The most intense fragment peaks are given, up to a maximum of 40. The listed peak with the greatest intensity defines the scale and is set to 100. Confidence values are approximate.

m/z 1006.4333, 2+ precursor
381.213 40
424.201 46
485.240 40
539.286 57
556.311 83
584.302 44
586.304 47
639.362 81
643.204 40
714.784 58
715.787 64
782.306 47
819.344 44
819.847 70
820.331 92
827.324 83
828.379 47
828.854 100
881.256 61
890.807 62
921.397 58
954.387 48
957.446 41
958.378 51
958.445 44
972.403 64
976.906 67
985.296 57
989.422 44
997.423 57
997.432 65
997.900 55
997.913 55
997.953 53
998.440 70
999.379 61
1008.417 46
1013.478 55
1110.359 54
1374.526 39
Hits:
  AVADQVY[+79.9663]GDQDMHEVVR, 0.90
Modified residues: phosphorylation on Y7
Elemental formula: C81H127N24O32PS
Monoisotopic mass: 2010.8507 Da
Precursor mass error: +0.7 ppm
Intensity explained: 36%
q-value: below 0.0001
Species: Homo sapiens
Measured neutral mass: 2010.852 Da
Order not fixed by the main ion series: A1-V2, A3-Q5, G8-D9, Q10-M12, H13-R17
Fragment assignments:
381.213 40 ?
424.201 46 ?
485.240 40 b5
539.286 57 ?
556.311 83 a6
584.302 44 b6
586.304 47 ?
639.362 81 y5
643.204 40 ?
714.784 58 y11++
715.787 64 ?
782.306 47 ?
819.344 44 y13-H2O++
819.847 70 y13-NH3++
820.331 92 ?
827.324 83 b7
828.379 47 ?
828.854 100 ?
881.256 61 ?
890.807 62 ?
921.397 58 y15++
954.387 48 ?
957.446 41 precursor-H3PO4++
958.378 51 ?
958.445 44 ?
972.403 64 ?
976.906 67 ?
985.296 57 ?
989.422 44 ?
997.423 57 precursor-H2O++
997.432 65 ?
997.900 55 ?
997.913 55 precursor-NH3++
997.953 53 ?
998.440 70 ?
999.379 61 b9
1008.417 46 ?
1013.478 55 y8
1110.359 54 ?
1374.526 39 ?

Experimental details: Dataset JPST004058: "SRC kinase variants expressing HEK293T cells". The analysed material came from Homo sapiens. Sample details: strain: HEK293T; material: cell lysate; extract: TiO2 phosphopeptide enrichment. Enzymatic digestion was performed using trypsin.